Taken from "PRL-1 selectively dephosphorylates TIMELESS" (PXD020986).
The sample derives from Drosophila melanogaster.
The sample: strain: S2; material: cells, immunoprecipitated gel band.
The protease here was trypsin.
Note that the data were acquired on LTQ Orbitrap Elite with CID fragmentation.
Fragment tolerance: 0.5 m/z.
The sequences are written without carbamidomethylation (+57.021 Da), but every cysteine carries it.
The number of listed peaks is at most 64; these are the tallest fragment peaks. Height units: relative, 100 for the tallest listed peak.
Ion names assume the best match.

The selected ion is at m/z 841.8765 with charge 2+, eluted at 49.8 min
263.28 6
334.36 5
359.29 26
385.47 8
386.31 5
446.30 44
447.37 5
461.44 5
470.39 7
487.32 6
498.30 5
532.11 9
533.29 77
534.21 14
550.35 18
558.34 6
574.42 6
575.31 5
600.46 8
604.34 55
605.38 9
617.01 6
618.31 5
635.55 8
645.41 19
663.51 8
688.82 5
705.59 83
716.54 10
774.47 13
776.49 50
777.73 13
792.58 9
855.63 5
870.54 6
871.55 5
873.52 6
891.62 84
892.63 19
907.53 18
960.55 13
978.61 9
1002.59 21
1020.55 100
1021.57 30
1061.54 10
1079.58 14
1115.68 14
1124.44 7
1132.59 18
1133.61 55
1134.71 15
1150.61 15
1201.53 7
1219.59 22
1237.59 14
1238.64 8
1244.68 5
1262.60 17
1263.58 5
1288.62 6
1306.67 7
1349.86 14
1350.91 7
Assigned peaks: 359.29 -> y3+, 446.30 -> y4+, 533.29 -> y5+, 604.34 -> y6+, 705.59 -> y7+, 776.49 -> y8+, 891.62 -> y9+, 1020.55 -> y10+, 1133.61 -> y11+, 1262.60 -> y12+, 1349.86 -> y13+, 263.28 -> b2+, 334.36 -> b3+, 550.35 -> b5+, 663.51 -> b6+, 792.58 -> b7+, 907.53 -> b8+, 978.61 -> b9+, 1079.58 -> b10+, 1150.61 -> b11+, 1237.59 -> b12+, 873.52 -> y9-H2O+, 1002.59 -> y10-H2O+, 1115.68 -> y11-H2O+, 558.34 -> y11-H2O++, 1244.68 -> y12-H2O+, 645.41 -> b6-H2O+, 774.47 -> b7-H2O+, 960.55 -> b9-H2O+, 1061.54 -> b10-H2O+, 1132.59 -> b11-H2O+, 1219.59 -> b12-H2O+, 1306.67 -> b13-H2O+, 447.37 -> y4+ iso1, 534.21 -> y5+ iso1, 605.38 -> y6+ iso1, 892.63 -> y9+ iso1, 1021.57 -> y10+ iso1, 1134.71 -> y11+ iso1, 1238.64 -> b12+ iso1, 1263.58 -> y12+ iso1, 1350.91 -> y13+ iso1
Sequence: FDASELEDATASSPSR
How sure: 0.99
PTMs: none | Calculated monoisotopic mass: 1681.7431 Da | Error: -2.8 ppm | Bond coverage: 12 of 15 | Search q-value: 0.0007 | Organism: Drosophila melanogaster | Precursor neutral mass: 1681.738 Da | Residues whose order the peaks leave open: F1-D2, P14-R16